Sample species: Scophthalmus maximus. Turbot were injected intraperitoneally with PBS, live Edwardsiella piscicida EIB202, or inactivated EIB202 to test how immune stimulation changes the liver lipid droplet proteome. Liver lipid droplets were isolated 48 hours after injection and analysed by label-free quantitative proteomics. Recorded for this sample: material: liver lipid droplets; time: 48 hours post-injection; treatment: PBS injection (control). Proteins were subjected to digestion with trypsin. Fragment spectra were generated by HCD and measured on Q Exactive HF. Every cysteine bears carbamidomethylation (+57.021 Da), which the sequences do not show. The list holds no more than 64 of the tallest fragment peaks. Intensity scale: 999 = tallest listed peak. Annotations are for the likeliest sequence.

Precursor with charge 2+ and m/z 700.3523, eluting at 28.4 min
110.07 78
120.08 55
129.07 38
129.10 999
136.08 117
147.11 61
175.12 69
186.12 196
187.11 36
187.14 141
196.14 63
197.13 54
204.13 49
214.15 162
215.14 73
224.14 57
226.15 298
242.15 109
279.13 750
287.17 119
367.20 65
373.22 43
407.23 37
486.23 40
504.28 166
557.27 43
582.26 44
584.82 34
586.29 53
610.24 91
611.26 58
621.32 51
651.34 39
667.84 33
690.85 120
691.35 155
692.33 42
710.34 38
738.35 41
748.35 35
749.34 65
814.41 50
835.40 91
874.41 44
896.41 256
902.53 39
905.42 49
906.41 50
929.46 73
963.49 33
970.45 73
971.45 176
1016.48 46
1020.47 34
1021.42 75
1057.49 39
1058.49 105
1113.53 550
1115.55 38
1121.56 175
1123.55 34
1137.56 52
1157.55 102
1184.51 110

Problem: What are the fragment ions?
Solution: 279.13 = y2 | 1113.53 = y9 | 226.15 = int(KP) | 896.41 = b8 | 186.12 = int(GK) | 1121.56 = b10 | 504.28 = y4 | 691.35 = parent-H2O++ | 287.17 = b3 | 136.08 = immonium Y | 929.46 = y7 | 367.20 = b4-NH3 | 749.34 = b7 | 120.08 = immonium F | 586.29 = b6 | 621.32 = y10++ | 814.41 = y6 | 1016.48 = y8 | 373.22 = int(FPK) | 557.27 = y9++ | 651.34 = y5 | 407.23 = y3

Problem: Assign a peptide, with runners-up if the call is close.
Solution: TGKPSDYFPKPY (0.99)

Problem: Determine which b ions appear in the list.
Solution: b3, b6, b7, b8 and b10.

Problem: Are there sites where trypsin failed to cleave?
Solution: No site was missed.

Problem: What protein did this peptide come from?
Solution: Cytochrome c1, heme protein, mitochondrial (LOC118308783, A0A8D2ZJS9), residues 206 to 217 (shared; other genes: 1).

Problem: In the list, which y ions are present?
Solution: y2, y3, y4, y5, y6, y7, y8, y9 and y10.